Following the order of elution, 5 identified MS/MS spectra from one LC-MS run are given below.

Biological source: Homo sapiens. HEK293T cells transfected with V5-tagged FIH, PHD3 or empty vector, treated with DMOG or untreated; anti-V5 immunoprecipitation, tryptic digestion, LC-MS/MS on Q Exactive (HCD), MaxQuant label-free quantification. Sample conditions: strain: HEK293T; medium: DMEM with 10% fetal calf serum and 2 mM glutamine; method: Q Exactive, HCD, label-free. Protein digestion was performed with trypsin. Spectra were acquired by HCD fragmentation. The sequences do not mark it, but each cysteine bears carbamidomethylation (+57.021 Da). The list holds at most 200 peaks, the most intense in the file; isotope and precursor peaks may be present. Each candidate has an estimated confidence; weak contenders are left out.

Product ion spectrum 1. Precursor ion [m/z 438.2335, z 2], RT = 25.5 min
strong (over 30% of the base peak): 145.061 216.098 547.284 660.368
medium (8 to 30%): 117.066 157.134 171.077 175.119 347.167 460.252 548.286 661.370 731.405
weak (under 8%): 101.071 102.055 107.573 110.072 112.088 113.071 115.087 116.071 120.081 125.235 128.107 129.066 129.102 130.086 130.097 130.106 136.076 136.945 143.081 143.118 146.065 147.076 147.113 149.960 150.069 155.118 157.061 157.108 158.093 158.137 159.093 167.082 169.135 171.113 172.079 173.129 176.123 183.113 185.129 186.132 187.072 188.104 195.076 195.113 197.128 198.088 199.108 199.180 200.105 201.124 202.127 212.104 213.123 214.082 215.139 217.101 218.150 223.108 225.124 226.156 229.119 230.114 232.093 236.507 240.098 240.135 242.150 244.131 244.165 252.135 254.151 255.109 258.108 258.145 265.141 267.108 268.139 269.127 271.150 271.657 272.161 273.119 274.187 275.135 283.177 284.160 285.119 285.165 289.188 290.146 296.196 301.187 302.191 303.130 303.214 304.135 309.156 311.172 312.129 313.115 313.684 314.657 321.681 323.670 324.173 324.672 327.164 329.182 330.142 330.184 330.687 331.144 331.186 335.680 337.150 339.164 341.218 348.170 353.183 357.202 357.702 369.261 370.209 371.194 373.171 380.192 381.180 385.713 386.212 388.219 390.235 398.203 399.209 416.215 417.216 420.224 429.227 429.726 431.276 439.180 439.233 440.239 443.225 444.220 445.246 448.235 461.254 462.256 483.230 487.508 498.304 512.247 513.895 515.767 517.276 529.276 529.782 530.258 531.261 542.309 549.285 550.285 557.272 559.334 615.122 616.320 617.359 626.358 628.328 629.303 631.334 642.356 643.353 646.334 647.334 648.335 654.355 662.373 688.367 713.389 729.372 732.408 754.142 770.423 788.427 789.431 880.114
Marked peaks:
547.284	y5
216.098	b3
145.061	b2
660.368	y6
460.252	y4
548.286	y5 M+1
175.119	y1
347.167	y3
661.370	y6 M+1
157.134	int AL-CO
117.066	a2
731.405	y7
201.124	int LS
301.187	a4
461.254	y4 M+1
173.129	int LS-CO
217.101	b3 M+1
330.142	y3-NH3
398.203	b5-H2O
185.129	int AL
158.093	y1-NH3
732.408	y7 M+1
329.182	b4
788.427	y8
129.066	int GA
529.276	y5-H2O
348.170	y3 M+1
549.285	y5 M+2
642.356	y6-H2O
146.065	b2 M+1
416.215	b5
530.258	y5-NH3
198.088	b3-H2O
429.227	precursor-H2O++
290.146	y2
357.202	y7-H2O++
311.172	b4-H2O
101.071	int GA-CO
112.088	imm. R-NH3
789.431	y8 M+1
330.687	y6++
273.119	y2-NH3
321.681	y6-H2O++
242.150	int GAL
176.123	y1 M+1
183.113	int LS-H2O
443.225	y4-NH3
302.191	a4 M+1
388.219	a5
272.161	int ALS
662.373	y6 M+2
171.113	int IG
357.702	y7-H2O++ M+1
158.137	int AL-CO M+1
188.104	a3
429.726	precursor-H2O++ M+1
399.209	b5-H2O M+1
202.127	int LS M+1
157.108	y1-H2O
258.145	int SIG
385.713	y8-H2O++
240.135	int SIG-H2O
254.151	int ALS-H2O
331.144	y3-NH3 M+1
330.184	b4 M+1
331.186	y6++ M+1
713.389	y7-H2O
550.285	y5 M+3
373.171	int SIGD
386.212	y8-H2O++ M+1
531.261	y5-NH3 M+1
265.141	y5-H2O++
417.216	b5 M+1
186.132	int AL M+1
462.256	y4 M+2
143.118	int IG-CO
770.423	y8-H2O
Putative peptide: SGALSIGDR (very high, 99%)
Matched intensity: 80%; Precursor neutral mass: 874.452 Da

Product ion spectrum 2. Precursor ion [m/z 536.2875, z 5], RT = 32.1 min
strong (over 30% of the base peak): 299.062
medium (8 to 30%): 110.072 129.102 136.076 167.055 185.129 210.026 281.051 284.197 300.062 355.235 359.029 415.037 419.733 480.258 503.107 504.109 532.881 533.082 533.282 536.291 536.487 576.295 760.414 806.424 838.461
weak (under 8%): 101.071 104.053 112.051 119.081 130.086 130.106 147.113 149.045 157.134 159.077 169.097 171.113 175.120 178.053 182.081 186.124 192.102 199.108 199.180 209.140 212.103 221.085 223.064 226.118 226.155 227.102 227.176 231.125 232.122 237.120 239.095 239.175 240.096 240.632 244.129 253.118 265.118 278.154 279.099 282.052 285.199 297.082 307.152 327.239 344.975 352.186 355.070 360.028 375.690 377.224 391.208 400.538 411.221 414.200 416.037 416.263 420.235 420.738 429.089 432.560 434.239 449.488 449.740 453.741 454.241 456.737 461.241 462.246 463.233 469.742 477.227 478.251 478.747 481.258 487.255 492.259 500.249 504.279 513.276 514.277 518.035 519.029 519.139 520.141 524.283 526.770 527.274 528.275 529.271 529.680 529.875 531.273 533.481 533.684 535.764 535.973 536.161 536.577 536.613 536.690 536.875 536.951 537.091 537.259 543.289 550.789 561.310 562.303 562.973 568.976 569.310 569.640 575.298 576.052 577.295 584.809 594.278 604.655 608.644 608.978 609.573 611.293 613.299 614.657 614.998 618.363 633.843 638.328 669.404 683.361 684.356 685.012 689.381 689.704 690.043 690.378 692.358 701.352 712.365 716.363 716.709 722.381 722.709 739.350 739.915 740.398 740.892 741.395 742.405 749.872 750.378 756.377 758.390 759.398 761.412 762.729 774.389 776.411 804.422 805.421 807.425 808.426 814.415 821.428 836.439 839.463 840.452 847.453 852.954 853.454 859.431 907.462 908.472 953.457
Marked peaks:
129.102	y1-H2O
838.461	y7
533.082	precursor-NH3^5 M+1
110.072	imm. H
532.881	precursor-NH3^5
419.733	y7++
533.282	precursor-NH3^5 M+2
480.258	b4
533.481	precursor-NH3^5 M+3
420.235	y7++ M+1
104.053	imm. M
568.976	y15+++
147.113	y1
839.463	y7 M+1
478.251	b8-H2O++
227.102	b2-NH3
569.310	y15+++ M+1
487.255	b8++
690.043	y18+++ M+1
611.293	b5
805.421	b14-NH3++
130.086	y1-NH3
514.277	y4
692.358	b12++
569.640	y15+++ M+2
741.395	y6
463.233	b4-NH3
750.378	b13++ M+1
749.872	b13++
226.118	b2-H2O
420.738	y7++ M+2
561.310	int PNLHV
462.246	b4-H2O
526.770	b9-H2O++
684.356	b18+++
739.915	y13++
278.154	y2
852.954	y15++
689.704	y18+++
240.632	b4++
742.405	y6 M+1
244.129	b2
527.274	b9-H2O++ M+1
853.454	y15++ M+1
683.361	y12++
130.106	y1-H2O M+1
690.378	y18+++ M+2
614.657	y16+++
481.258	int LHVM
821.428	y7-NH3
500.249	b13+++
377.224	y3
492.259	int KHPE
400.538	b10+++
594.278	b5-NH3
232.122	b4-NH3++
804.422	y14++
411.221	y7-NH3++
836.439	b7
Putative peptide: KDVHMPKHPELADKNVPNLHVMK (very high, 99%)
Matched intensity: 29%; Precursor neutral mass: 2676.401 Da

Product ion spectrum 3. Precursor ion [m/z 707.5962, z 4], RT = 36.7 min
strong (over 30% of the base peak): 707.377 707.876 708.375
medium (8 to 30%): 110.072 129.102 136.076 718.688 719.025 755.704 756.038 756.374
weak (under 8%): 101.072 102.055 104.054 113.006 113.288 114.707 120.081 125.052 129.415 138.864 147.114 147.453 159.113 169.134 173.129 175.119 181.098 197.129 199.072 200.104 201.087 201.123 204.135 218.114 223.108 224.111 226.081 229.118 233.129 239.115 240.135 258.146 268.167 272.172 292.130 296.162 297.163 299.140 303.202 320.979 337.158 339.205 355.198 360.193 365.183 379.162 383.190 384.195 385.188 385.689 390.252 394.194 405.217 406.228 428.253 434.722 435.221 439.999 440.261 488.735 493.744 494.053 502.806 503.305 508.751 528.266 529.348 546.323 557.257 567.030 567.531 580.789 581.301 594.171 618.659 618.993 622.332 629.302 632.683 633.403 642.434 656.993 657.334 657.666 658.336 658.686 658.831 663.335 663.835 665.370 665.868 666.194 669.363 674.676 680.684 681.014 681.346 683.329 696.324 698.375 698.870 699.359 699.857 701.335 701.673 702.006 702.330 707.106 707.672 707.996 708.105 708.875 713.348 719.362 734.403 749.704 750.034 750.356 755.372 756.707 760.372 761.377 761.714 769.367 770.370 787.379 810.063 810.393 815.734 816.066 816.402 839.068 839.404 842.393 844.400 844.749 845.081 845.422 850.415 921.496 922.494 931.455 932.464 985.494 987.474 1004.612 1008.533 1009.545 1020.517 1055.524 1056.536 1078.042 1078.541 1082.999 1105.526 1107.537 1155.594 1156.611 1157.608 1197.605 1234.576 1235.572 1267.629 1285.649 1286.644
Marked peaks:
136.076	imm. Y
110.072	imm. H
718.688	y18+++
719.025	y18+++ M+1
365.183	b4-H2O
816.066	y20+++ M+1
383.190	b4
719.362	y18+++ M+2
502.806	y8++
761.377	y19+++
296.162	b3
815.734	y20+++
529.348	y4
681.346	y17+++ M+2
761.714	y19+++ M+1
268.167	a3
101.072	imm. Q
642.434	y5
816.402	y20+++ M+2
618.659	y15+++
844.749	y21+++
681.014	y17+++ M+1
379.162	int SYQ
680.684	y17+++
355.198	a4
1020.517	y17++
390.252	y6++
175.119	y1
665.370	y11++
656.993	y16+++
546.323	y9++
1004.612	y8
503.305	y8++ M+1
384.195	b4 M+1
618.993	y15+++ M+1
297.163	b3 M+1
Putative peptide: [Gln->pyro-Glu]-QALSYQNADSYHHHTSPQHLLQIR (very high, 99%)
Matched intensity: 19%; Precursor neutral mass: 2826.356 Da

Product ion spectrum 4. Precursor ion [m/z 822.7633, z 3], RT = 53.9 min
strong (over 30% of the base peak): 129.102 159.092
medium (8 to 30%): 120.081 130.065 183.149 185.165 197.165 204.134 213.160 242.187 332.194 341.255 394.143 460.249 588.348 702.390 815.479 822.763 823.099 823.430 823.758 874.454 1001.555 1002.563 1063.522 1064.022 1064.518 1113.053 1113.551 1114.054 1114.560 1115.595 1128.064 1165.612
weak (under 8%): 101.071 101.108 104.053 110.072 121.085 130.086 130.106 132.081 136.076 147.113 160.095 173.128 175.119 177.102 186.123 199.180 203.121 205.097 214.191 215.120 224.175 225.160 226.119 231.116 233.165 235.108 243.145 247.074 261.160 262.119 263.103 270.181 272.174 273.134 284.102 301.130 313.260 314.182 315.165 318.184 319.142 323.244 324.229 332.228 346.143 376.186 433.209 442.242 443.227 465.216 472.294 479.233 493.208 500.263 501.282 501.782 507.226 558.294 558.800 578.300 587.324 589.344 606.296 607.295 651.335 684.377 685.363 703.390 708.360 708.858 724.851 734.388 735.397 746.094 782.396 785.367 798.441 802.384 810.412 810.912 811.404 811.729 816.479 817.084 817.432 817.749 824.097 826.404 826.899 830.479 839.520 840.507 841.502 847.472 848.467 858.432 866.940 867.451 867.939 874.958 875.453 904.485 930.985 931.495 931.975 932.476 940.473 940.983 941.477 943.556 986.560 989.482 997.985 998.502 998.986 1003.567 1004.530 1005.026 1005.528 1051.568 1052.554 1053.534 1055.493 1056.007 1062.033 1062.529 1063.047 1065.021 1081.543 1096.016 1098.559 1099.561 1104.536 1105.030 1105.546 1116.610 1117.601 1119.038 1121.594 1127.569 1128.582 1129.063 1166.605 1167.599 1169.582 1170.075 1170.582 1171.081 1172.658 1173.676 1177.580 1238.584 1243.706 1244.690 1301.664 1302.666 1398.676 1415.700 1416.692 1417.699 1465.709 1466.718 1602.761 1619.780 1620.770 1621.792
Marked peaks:
129.102	y1-H2O
159.092	imm. W
120.081	imm. F
185.165	int IV-CO
702.390	y6
1113.053	y18++
1113.551	y18++ M+1
823.099	precursor+++ M+1
815.479	y7
1114.054	y18++ M+2
823.430	precursor+++ M+2
822.763	precursor+++
1001.555	y8
213.160	int IV
204.134	y2
1064.022	y17++ M+1
1002.563	y8 M+1
1063.522	y17++
242.187	b2
588.348	y5
332.194	y3
823.758	precursor+++ M+3
1115.595	y9
1165.612	b10
341.255	b3
1064.518	y17++ M+2
1114.560	y18++ M+3
460.249	y4
874.454	b14-NH3++
394.143	int MDF
810.412	y13++
346.143	int VMD
810.912	y13++ M+1
816.479	y7 M+1
101.108	a1
147.113	y1
130.106	y1-H2O M+1
847.472	b7
315.165	y3-NH3
940.473	y15++
224.175	b2-H2O
443.227	y4-NH3
301.130	int NW
703.390	y6 M+1
874.958	b14-NH3++ M+1
1166.605	b10 M+1
1003.567	y8 M+2
587.324	b5
1051.568	b9
1170.075	y19++ M+1
817.084	precursor-NH3+++
1619.780	y13
866.940	y14++
875.453	b14-NH3++ M+2
904.485	b8
1620.770	y13 M+1
323.244	b3-H2O
501.282	y8++
1169.582	y19++
997.985	y16++
1098.559	y9-NH3
1416.692	y11 M+1
1170.582	y19++ M+2
376.186	int DFL
247.074	int MD
314.182	y3-H2O
1415.700	y11
273.134	int NW-CO
130.086	y1-NH3
1301.664	y10
734.388	b6
685.363	y6-NH3
798.441	y7-NH3
214.191	a2
225.160	b2-NH3
324.229	b3-NH3
507.226	int MDFL
160.095	imm. W M+1
651.335	y10++
313.260	a3
1171.081	y19++ M+3
263.103	int DF
261.160	int FL
243.145	int NK
233.165	int FL-CO
262.119	int FN
472.294	b4
186.123	y2-H2O
826.899	b13++ M+1
1065.021	y17++ M+3
104.053	imm. M
203.121	int VM-CO
1104.536	y18-NH3++
235.108	int DF-CO
1465.709	b12
319.142	int GFN
205.097	int GF
1302.666	y10 M+1
1099.561	y9-NH3 M+1
558.800	y9++ M+1
493.208	int VMDF
318.184	int FLG
708.858	y11++ M+1
1417.699	y11 M+2
1167.599	b10 M+2
932.476	y15-NH3++ M+1
931.975	y15-NH3++
501.782	y8++ M+1
1466.718	b12 M+1
826.404	b13++
708.360	y11++
442.242	y4-H2O
101.071	imm. Q
724.851	b12-NH3++
989.482	y16-NH3++
433.209	int DFLG
1398.676	y11-NH3
177.102	int GF-CO
858.432	y14-NH3++
231.116	int VM
558.294	y9++
735.397	b6 M+1
121.085	imm. F M+1
1602.761	y13-NH3
Putative peptide: KIVMDFLGFNWNWINKQQGK (very high, 99%)
Matched intensity: 77%; Precursor neutral mass: 2465.268 Da

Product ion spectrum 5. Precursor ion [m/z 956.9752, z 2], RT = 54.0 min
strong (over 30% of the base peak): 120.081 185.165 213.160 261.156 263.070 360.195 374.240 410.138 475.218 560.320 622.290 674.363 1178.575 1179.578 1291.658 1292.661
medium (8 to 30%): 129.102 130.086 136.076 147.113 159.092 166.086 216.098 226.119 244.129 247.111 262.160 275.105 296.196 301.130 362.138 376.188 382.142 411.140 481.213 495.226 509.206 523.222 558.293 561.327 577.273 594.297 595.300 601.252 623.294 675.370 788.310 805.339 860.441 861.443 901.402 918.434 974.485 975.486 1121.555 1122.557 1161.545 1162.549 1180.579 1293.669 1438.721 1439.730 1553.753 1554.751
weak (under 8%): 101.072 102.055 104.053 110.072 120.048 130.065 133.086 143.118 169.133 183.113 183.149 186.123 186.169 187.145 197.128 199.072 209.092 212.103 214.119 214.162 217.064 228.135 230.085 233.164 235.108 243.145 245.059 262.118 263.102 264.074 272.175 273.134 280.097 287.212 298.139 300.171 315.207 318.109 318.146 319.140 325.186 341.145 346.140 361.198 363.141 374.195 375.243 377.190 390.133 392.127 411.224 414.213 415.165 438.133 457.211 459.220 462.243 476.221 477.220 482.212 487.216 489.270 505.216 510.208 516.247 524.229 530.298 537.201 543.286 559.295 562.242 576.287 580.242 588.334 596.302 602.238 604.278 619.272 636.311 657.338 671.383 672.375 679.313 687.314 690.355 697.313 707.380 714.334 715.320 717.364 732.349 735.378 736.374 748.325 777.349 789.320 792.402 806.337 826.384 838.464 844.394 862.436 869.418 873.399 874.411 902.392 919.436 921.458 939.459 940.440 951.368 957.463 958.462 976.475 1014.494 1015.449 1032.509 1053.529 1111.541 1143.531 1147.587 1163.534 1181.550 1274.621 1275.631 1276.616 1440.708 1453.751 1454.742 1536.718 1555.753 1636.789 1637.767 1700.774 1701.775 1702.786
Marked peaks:
1178.575	y9
261.156	y2
1179.578	y9 M+1
263.070	int M[Oxidation]D
410.138	int M[Oxidation]DF
185.165	a2
213.160	b2
1291.658	y10
374.240	y3
1292.661	y10 M+1
560.320	y4
475.218	b4
674.363	y5
622.290	b5
120.081	imm. F
360.195	b3
129.102	y1-H2O
974.485	y7
362.138	int VM[Oxidation]D
594.297	a5
523.222	int M[Oxidation]DFL
1121.555	y8
860.441	y6
147.113	y1
1180.579	y9 M+2
975.486	y7 M+1
159.092	imm. W
301.130	int NW
1122.557	y8 M+1
1554.751	y12 M+1
247.111	int VM[Oxidation]
244.129	y2-NH3
509.206	int VM[Oxidation]DF
411.140	int M[Oxidation]DF M+1
1553.753	y12
861.443	y6 M+1
675.370	y5 M+1
376.188	int DFL
561.327	y4 M+1
1439.730	y11 M+1
1438.721	y11
623.294	b5 M+1
1162.549	y9-NH3 M+1
595.300	a5 M+1
1161.545	y9-NH3
130.086	y1-NH3
558.293	b5-CH4SO
262.160	y2 M+1
601.252	int NWNW
1293.669	y10 M+2
296.196	b3-CH4SO
414.213	int NWI
476.221	b4 M+1
657.338	y5-NH3
263.102	int DF
604.278	b5-H2O
735.378	b6
524.229	int M[Oxidation]DFL M+1
375.243	y3 M+1
1555.753	y12 M+2
264.074	int M[Oxidation]D M+1
1274.621	y10-NH3
186.169	a2 M+1
243.145	y2-H2O
319.140	int GFN
228.135	int IN
361.198	b3 M+1
272.175	int WI-CO
214.162	b2 M+1
273.134	int NW-CO
457.211	b4-H2O
559.295	b5-CH4SO M+1
939.459	b8
707.380	a6
363.141	int VM[Oxidation]D M+1
562.242	int FNWN
411.224	b4-CH4SO
235.108	int DF-CO
792.402	b7
377.190	int DFL M+1
262.118	int FN
1275.631	y10-NH3 M+1
1636.789	y13-CH4SO
921.458	b8-H2O
596.302	a5 M+2
300.171	int WI
1536.718	y12-NH3
717.364	b6-H2O
104.053	imm. M
510.208	int VM[Oxidation]DF M+1
Putative peptide: IVM[Oxidation]DFLGFNWNWINK (very high, 99%)
Matched intensity: 74%; Precursor neutral mass: 1911.936 Da